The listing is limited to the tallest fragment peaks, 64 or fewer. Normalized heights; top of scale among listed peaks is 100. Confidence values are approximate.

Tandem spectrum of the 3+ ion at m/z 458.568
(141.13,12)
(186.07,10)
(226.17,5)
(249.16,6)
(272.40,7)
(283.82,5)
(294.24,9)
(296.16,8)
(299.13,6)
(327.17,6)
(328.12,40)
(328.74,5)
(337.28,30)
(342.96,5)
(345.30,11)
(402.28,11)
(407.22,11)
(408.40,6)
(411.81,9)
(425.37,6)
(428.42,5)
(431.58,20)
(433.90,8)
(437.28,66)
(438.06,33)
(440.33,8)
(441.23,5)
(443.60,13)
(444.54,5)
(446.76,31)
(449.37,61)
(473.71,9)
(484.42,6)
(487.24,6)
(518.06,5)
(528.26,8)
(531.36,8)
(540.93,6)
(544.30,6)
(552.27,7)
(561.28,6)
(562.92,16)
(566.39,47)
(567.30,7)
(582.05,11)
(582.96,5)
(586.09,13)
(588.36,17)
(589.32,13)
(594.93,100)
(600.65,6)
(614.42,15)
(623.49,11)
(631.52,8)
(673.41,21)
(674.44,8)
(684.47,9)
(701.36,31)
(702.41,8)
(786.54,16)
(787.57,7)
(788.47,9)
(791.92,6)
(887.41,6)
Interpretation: (cam)-KGPFVDEHLM(ox)K - 45%; K(cam)GPFVDEHLM(ox)K - 30%
Observed mass: 1372.682 Da
Fragment assignments under the best match: y3 = 407.22 | y4 = 544.30 | y5 = 673.41 | y5^2+ = 337.28 | y6 = 788.47 | y7 = 887.41 | y9^2+ = 566.39 | y10^2+ = 594.93 | b1 = 186.07 | b4 = 487.24 | b6 = 701.36 | b8^2+ = 484.42 | b9^2+ = 540.93 | b10^2+ = 614.42 | y5-H2O^2+ = 328.12 | b2-NH3 = 226.17 | y5 isotope = 674.44 | b6 isotope = 702.41

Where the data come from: The sample under study is from Staphylococcus aureus subsp. aureus str. Newman. The sample: strain: Newman; material: cells; medium: chemically defined medium without methionine; treatment: methionine addition after methionine deprivation; dose: 10 mM methionine; time: 60 min after methionine addition; method: Orbitrap Elite, label-free. The digestion used trypsin. Note that fragmentation was by CID. The fragment scans are low resolution (about ±0.5 m/z).